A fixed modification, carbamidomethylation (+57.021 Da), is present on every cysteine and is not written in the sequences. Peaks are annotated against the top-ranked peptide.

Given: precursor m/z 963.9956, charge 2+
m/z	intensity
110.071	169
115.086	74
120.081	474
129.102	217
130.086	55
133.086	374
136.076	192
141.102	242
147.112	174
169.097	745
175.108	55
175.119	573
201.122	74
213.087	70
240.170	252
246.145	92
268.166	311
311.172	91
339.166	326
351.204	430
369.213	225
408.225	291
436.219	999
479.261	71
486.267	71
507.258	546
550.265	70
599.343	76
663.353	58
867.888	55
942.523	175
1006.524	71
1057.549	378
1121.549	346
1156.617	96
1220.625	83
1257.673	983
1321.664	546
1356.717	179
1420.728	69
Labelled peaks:
- 175.119: y1 +R
- 550.265: y4 +LM(ox)D
- 663.353: y5 +L
- 1006.524: y8 +TLE
- 1121.549: y9 +D
- 1220.625: y10 +V
- 1321.664: y11 +T
- 1420.728: y12 +V
- 339.166: b3 +(pyro)-QNL
- 436.219: b4 +P
- 507.258: b5 +A
- 486.267: y4-CH4SO
- 942.523: y8-CH4SO
- 1057.549: y9-CH4SO
- 1156.617: y10-CH4SO
- 1257.673: y11-CH4SO
- 311.172: a3
- 408.225: a4
- 479.261: a5
- 268.166: int(PAV)
- 369.213: int(PAVT)
Putative peptide: (pyro)-QNLPAVTVDTLELLM(ox)DR, very strong
Molecular formula: C83H139N21O29S
Theoretical neutral mass: 1925.9768 Da
Bond coverage: 10 of 16
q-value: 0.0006

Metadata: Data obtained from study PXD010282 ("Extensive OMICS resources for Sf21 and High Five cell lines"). Species in the dataset: Spodoptera frugiperda and Trichoplusia ni. Digestion: trypsin. The software merged each recognised isotope cluster into one peak at charge 1.